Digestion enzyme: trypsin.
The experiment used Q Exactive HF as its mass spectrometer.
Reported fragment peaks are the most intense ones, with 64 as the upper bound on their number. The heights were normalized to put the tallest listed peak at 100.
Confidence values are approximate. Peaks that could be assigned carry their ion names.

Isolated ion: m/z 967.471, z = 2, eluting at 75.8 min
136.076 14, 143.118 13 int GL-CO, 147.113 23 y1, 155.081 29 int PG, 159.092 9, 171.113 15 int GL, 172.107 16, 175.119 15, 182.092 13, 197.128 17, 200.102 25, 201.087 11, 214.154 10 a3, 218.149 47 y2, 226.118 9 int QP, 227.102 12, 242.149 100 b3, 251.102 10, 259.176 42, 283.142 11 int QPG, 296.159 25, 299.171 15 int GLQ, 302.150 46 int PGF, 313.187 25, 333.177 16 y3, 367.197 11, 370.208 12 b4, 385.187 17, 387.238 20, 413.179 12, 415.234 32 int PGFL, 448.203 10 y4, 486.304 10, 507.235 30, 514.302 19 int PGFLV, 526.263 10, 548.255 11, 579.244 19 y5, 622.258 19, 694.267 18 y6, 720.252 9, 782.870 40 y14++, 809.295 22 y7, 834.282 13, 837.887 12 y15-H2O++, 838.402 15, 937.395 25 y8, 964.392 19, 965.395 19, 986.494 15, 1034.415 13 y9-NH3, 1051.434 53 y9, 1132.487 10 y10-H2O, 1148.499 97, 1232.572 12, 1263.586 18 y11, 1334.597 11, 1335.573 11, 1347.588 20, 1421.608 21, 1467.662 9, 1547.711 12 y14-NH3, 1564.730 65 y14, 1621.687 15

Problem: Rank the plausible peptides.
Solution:
1. AGLQPGFLVNKDDMDDAK (0.99)

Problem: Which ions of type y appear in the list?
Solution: y1, y2, y3, y4, y5, y6, y7, y8, y9, y11 and y14.